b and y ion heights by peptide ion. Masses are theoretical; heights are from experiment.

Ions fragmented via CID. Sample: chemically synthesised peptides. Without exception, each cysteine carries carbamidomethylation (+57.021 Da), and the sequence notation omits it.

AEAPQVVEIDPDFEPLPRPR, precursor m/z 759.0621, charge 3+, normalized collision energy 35
272.172 | 7% = y2
368.235 | 4% = y6++
369.177 | 4% = b4
497.235 | 4% = b5
506.290 | 7% = y8++
596.304 | 22% = b6
612.330 | 40% = y10++
669.844 | 100% = y11++
695.372 | 31% = b7
726.386 | 24% = y12++
735.462 | 7% = y6
790.907 | 47% = y13++
824.415 | 7% = b8
840.441 | 78% = y14++
889.975 | 22% = y15++
937.499 | 7% = b9
954.005 | 9% = y16++
1002.531 | 89% = y17++
1038.050 | 62% = y18++
1052.526 | 7% = b10
1223.653 | 4% = y10

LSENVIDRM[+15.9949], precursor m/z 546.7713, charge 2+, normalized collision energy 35
166.053 | 12% = y1
201.123 | 11% = b2
322.154 | 37% = y2
325.171 | 9% = y5++
330.166 | 4% = b3
382.192 | 2% = y6++
437.181 | 100% = y3
444.209 | 21% = b4
446.713 | 22% = y7++
464.248 | 8% = b8++
490.229 | 18% = y8++
550.265 | 26% = y4
649.334 | 33% = y5
656.361 | 19% = b6
763.377 | 47% = y6
771.388 | 12% = b7
892.419 | 29% = y7
927.489 | 33% = b8
979.451 | 11% = y8

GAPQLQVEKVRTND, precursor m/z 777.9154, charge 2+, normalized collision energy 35
226.119 | 2% = b3
467.261 | 5% = b5
505.237 | 13% = y4
595.320 | 2% = b6
601.330 | 4% = y10++
604.305 | 15% = y5
654.375 | 2% = b12++
665.360 | 2% = y11++
694.388 | 3% = b7
711.397 | 9% = b13++
713.886 | 100% = y12++
732.400 | 9% = y6
749.405 | 3% = y13++
823.431 | 3% = b8
861.442 | 12% = y7
951.526 | 1% = b9
960.511 | 12% = y8
1050.594 | 10% = b10
1088.569 | 8% = y9
1201.654 | 6% = y10

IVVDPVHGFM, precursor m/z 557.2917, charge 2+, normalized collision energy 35
213.160 | 26% = b2
295.641 | 1% = y5++
297.127 | 5% = y2
312.228 | 5% = b3
344.168 | 2% = y6++
380.721 | 1% = b7++
409.232 | 3% = b8++
427.255 | 8% = b4
451.215 | 14% = y8++
482.766 | 22% = b9++
491.207 | 7% = y4
500.750 | 7% = y9++
524.308 | 12% = b5
590.276 | 1% = y5
623.376 | 2% = b6
687.328 | 15% = y6
760.435 | 5% = b7
802.355 | 22% = y7
817.457 | 9% = b8
901.424 | 100% = y8
964.525 | 19% = b9
1000.492 | 3% = y9

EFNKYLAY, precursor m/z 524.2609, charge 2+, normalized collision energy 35
182.081 | 100% = y1
253.118 | 61% = y2
277.118 | 17% = b2
366.202 | 6% = y3
391.161 | 2% = b3
433.724 | 16% = b7++
529.266 | 9% = y4
657.361 | 6% = y5
682.320 | 5% = b5
771.404 | 16% = y6
795.404 | 19% = b6
866.441 | 58% = b7

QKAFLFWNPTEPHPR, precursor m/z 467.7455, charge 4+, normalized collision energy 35
159.094 | 6% = Imm-W
175.119 | 1% = y1
212.447 | 1% = y5+++
253.645 | 26% = y4++
272.172 | 11% = y2
278.480 | 11% = y7+++
294.679 | 4% = b5++
316.495 | 10% = y8+++
328.198 | 2% = b3
368.690 | 29% = y6++
378.521 | 59% = y9+++
409.231 | 5% = y3
417.217 | 100% = y7++
427.544 | 25% = y10+++
461.253 | 6% = b7++
474.238 | 22% = y8++
475.266 | 25% = b4
506.283 | 14% = y4
518.274 | 38% = b8++
532.937 | 1% = b13+++
537.940 | 2% = y13+++
566.801 | 39% = b9++
580.639 | 4% = y14+++
588.350 | 11% = b5
617.324 | 21% = b10++
635.326 | 8% = y5
640.812 | 14% = y10++
681.846 | 4% = b11++
735.419 | 12% = b6
736.374 | 11% = y6
833.426 | 4% = y7
921.498 | 2% = b7

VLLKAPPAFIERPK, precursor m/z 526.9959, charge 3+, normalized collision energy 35
200.637 | 2% = y3++
213.160 | 13% = b2
227.673 | 3% = b4++
244.166 | 4% = y2
311.718 | 4% = b6++
321.700 | 13% = y5++
326.244 | 3% = b3
360.244 | 6% = b7++
395.235 | 24% = y6++
395.763 | 13% = b8++
400.267 | 16% = y3
454.339 | 4% = b4
469.297 | 7% = b9++
479.279 | 6% = y8++
529.309 | 2% = y4
563.324 | 25% = y10++
590.360 | 2% = b11++
622.429 | 6% = b6
627.372 | 32% = y11++
642.393 | 41% = y5
668.411 | 12% = b12++
683.914 | 100% = y12++
716.937 | 2% = b13++
740.456 | 12% = y13++
789.462 | 20% = y6
790.519 | 43% = b8
860.499 | 6% = y7
937.587 | 20% = b9
957.552 | 4% = y8
1054.604 | 4% = y9
1125.641 | 2% = y10